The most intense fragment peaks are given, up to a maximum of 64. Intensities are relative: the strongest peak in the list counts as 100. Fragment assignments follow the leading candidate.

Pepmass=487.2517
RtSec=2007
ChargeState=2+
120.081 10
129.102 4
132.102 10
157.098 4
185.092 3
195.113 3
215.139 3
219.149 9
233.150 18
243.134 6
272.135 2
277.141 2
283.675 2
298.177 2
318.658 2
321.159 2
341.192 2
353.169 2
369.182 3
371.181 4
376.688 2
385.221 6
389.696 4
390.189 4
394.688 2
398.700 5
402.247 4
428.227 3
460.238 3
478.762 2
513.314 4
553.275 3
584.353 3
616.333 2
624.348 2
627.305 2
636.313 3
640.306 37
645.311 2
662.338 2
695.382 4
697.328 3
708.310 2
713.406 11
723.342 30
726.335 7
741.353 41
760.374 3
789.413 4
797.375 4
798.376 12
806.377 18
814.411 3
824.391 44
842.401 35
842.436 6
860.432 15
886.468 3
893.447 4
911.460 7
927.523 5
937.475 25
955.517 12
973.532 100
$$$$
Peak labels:
132.102,y1 +L
233.150,y2 +T
789.413,y7
886.468,y8 +P
185.092,b2 +SP
341.192,b3 +R
428.227,b4 +S
640.306,b6 +PD
741.353,b7 +T
371.181,b7^2
842.401,b8 +T
215.139,y2-H2O
723.342,b7-H2O
824.391,b8-H2O
157.098,a2
814.411,a8
553.275,int PRSPD
Interpretation: SPRSPDTTL (confident)
Chemical formula: C40H68N12O16 | Intensity explained: 42% | Bonds covered: 7 of 8 | Species: Homo sapiens | Measured neutral mass: 972.489 Da | Order taken from the database: P5-D6

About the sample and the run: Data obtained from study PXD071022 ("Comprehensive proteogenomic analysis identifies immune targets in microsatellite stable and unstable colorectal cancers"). The biological material was derived from Homo sapiens. The peptides were not produced by a protease digestion step. Acquisition instrument: Orbitrap Ascend.